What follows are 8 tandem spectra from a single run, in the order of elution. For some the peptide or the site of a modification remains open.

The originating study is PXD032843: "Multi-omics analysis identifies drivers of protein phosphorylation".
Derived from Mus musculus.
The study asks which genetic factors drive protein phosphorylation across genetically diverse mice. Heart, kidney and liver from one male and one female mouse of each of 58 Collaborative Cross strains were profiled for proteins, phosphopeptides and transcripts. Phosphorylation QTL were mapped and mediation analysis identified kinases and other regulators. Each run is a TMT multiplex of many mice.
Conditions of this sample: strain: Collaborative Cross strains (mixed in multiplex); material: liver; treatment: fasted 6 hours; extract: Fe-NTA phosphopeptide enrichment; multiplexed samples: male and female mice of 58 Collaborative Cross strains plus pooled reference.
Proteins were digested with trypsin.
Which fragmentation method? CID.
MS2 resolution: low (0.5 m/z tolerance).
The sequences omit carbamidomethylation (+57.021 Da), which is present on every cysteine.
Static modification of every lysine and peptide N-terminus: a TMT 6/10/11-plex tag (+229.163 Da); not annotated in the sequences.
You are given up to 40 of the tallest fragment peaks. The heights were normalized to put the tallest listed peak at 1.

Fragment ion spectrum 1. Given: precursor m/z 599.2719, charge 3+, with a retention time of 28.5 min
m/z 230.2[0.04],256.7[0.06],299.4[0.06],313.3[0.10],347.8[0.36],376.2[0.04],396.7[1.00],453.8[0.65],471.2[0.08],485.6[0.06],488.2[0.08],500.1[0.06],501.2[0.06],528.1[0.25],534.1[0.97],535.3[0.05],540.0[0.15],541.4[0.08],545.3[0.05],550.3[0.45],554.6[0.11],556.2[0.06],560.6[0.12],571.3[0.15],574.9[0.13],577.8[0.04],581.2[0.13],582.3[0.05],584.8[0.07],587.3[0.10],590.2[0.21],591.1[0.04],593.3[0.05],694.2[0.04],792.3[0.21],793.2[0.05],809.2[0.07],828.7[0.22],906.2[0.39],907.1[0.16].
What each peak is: 809.2 (y7); 906.2 (y8); 453.8 (y8(2+)); 347.8 (y6-H2O(2+)); 488.2 (y9-H3PO4(2+)); 584.8 (y10-H2O(2+)); 256.7 (b3-H3PO4(2+)); 396.7 (b5-H3PO4(2+)); 581.2 (b9-H3PO4(2+)); 313.3 (b4-H3PO4(2+) or y5(2+)); 534.1 (b7-H2O(2+) or b7-NH3(2+)); 792.3 (b5-H3PO4 or y7-NH3); 907.1 (y8 13C)
Proposed sequence: RGS[Phospho]LS[Phospho]PPSSAYER
Estimated confidence: 0.99

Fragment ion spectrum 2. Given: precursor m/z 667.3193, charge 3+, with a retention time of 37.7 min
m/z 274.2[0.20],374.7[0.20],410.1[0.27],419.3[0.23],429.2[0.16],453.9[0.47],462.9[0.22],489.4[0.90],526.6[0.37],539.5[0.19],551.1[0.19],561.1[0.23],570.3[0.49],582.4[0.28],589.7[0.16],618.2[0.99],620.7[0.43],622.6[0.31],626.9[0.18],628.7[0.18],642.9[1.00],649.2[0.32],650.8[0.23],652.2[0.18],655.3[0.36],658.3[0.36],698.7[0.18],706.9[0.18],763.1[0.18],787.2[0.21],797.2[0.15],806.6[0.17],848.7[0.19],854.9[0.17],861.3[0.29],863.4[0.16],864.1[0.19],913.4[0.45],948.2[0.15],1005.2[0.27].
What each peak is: 274.2 (y2); 861.3 (y7); 948.2 (y8); 1005.2 (y9); 582.4 (y11(2+)); 618.2 (y12(2+)); 551.1 (b3); 419.3 (b6(2+)); 462.9 (b7(2+)); 526.6 (b9(2+)); 570.3 (b10(2+)); 806.6 (b14(2+)); 913.4 (b16(2+)); 787.2 (y6-NH3); 652.2 (y13-H2O(2+)); 589.7 (b11-H2O(2+)); 706.9 (b13-H3PO4(2+)); 797.2 (b14-H2O(2+)); 854.9 (b15-H2O(2+)); 410.1 (a2); 864.1 (b15(2+) or b16-H3PO4(2+))
Proposed sequence: HALQSASAGSGS[Phospho]FTDVR
Estimated confidence: 0.85
Also possible: HALQSASAGS[Phospho]GSFTDVR 0.10
The site of the modification is ambiguous.

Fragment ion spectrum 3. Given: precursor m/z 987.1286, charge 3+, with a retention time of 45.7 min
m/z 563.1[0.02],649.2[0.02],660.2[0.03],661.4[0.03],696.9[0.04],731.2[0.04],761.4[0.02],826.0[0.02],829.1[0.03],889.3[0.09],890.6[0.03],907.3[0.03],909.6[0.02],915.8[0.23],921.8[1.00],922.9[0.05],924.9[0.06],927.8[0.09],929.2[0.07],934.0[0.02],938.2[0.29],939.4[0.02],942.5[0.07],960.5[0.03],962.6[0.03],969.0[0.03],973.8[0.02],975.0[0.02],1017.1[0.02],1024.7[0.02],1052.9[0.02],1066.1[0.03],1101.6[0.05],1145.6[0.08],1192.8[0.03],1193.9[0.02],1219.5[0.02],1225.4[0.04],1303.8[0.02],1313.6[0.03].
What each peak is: 649.2 (y4); 907.3 (y6); 696.9 (y9(2+)); 826.0 (y11(2+)); 973.8 (y13(2+)); 660.2 (b4); 731.2 (b5); 889.3 (y6-H2O); 924.9 (y13-H3PO4(2+)); 1066.1 (y15-H3PO4(2+)); 1101.6 (y16-H3PO4(2+))
Proposed sequence: ETTVAS[Phospho]DS[Phospho]EEEAGKEESSVK
Estimated confidence: 0.95

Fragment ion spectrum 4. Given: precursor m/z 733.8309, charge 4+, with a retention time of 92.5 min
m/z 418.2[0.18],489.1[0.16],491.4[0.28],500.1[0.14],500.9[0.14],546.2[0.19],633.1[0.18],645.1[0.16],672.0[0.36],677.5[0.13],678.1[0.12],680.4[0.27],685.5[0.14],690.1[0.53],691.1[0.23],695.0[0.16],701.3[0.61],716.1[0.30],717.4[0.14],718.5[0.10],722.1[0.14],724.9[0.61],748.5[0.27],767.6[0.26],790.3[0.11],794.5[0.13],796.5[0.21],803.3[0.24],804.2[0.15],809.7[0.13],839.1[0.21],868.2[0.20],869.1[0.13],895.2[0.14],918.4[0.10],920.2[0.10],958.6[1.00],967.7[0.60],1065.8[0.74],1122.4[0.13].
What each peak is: 418.2 (y4); 489.1 (y5); 546.2 (y6); 633.1 (y7); 690.1 (y8); 803.3 (y9); 500.1 (y11(2+)); 967.7 (b14(2+)); 1065.8 (b16(2+)); 1122.4 (b17(2+)); 918.4 (b14-H3PO4(2+)); 868.2 (b12(2+) or b13-H3PO4(2+)); 691.1 (y8 13C); 804.2 (y9 13C)
Proposed sequence: GPPDFS[Phospho]S[Phospho]DEEREPTPVLGSGASVGR
Estimated confidence: 0.35
Also possible: GPPDFS[Phospho]SDEEREPT[Phospho]PVLGSGASVGR 0.30; GPPDFSS[Phospho]DEEREPT[Phospho]PVLGSGASVGR 0.20
The site of the modification is ambiguous.

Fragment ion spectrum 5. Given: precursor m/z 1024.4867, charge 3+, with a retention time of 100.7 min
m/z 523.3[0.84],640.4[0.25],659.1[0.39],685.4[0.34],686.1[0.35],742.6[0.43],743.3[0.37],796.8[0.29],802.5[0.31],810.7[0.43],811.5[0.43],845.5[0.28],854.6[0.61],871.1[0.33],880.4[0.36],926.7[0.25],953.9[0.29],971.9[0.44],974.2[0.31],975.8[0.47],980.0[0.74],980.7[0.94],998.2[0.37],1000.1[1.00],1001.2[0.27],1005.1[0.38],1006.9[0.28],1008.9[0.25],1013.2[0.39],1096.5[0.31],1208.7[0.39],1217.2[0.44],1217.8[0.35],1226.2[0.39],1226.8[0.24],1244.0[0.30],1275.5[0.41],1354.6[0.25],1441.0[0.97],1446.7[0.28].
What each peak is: 523.3 (y2); 880.4 (y5); 1000.1 (y14(2+)); 659.1 (b4); 742.6 (b11(2+)); 810.7 (b12(2+)); 1096.5 (b17(2+)); 1217.2 (b19(2+)); 1275.5 (b20(2+)); 845.5 (b13-H3PO4(2+)); 1226.2 (b20-H3PO4(2+))
Proposed sequence: NTVDLVTTCHIHS[Phospho]SSDDEIDFK
Estimated confidence: 0.40
Also possible: NTVDLVTTCHIHSSS[Phospho]DDEIDFK 0.35; NTVDLVTTCHIHSS[Phospho]SDDEIDFK 0.20
The site of the modification is ambiguous.

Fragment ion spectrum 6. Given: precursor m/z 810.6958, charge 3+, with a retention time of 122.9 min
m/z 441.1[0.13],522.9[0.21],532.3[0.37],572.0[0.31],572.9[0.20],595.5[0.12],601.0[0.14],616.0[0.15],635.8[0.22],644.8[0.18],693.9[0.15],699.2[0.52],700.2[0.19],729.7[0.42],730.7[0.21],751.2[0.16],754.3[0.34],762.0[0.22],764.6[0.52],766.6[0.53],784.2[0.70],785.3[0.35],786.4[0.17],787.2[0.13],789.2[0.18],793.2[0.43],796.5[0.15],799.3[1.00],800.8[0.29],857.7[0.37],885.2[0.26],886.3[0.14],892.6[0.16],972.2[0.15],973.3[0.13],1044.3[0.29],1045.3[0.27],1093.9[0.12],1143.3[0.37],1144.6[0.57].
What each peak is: 532.3 (y4); 699.2 (y5); 885.2 (y6); 972.2 (y7); 693.9 (y11(2+)); 784.2 (b4); 1044.3 (b6); 1143.3 (b7); 616.0 (b8(2+)); 729.7 (b10(2+)); 644.8 (y11-H3PO4(2+)); 700.2 (y5 13C); 785.3 (b4 13C); 886.3 (y6 13C)
Proposed sequence: YDFEPYVSNNSWS[Phospho]PIM[Oxidation]R
Estimated confidence: 0.98

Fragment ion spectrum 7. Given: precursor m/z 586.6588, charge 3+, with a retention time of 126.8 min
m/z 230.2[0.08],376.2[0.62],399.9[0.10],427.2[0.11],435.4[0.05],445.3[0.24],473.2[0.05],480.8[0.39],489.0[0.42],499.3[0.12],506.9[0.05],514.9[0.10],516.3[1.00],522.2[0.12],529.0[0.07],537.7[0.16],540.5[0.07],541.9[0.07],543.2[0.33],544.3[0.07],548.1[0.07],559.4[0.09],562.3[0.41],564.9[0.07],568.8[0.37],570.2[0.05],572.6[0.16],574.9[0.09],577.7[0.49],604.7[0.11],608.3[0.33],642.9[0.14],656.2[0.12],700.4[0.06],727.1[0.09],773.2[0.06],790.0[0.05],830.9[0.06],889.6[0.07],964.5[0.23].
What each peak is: 376.2 (y1); 543.2 (y2); 656.2 (y3); 727.1 (y4); 399.9 (y5(2+)); 541.9 (y9(2+)); 577.7 (y10(2+)); 889.6 (b7); 480.8 (b8(2+)); 516.3 (b9(2+)); 608.3 (b11(2+)); 700.4 (y5-H3PO4); 642.9 (b12-H3PO4(2+)); 445.3 (b7(2+) or y2-H3PO4); 544.3 (y2 13C)
Proposed sequence: DFLAGGVAAAIS[Phospho]K
Estimated confidence: 0.90
Also possible: DKEEAAIS[Phospho]K 0.10
More than one peptide fits the precursor and some of the fragments.

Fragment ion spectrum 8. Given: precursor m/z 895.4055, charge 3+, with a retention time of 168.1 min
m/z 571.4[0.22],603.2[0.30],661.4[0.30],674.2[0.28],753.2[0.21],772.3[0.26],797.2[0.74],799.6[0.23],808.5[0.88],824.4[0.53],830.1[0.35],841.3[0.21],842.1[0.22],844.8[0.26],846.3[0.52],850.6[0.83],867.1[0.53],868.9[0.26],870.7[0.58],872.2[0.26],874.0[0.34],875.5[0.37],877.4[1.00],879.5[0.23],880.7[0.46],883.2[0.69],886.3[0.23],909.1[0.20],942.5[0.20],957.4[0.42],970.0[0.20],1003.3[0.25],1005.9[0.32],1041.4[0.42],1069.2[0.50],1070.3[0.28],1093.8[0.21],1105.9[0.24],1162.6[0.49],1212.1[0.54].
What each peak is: 603.2 (y5); 674.2 (y6); 808.5 (y14(2+)); 661.4 (b4); 909.1 (b6); 1069.2 (b7); 841.3 (b12(2+)); 1005.9 (b15(2+)); 1105.9 (b17(2+)); 1162.6 (b18(2+)); 1212.1 (b19(2+)); 1003.3 (y9 or y17-H2O(2+)); 1070.3 (b7 13C)
Proposed sequence: DCGVFTCPNSS[Phospho]FTDLAEIVSR
Estimated confidence: 0.45
Also possible: DCGVFTCPNS[Phospho]SFTDLAEIVSR 0.35; DCGVFTCPNSSFT[Phospho]DLAEIVSR 0.05; something else 0.15
The site of the modification is ambiguous.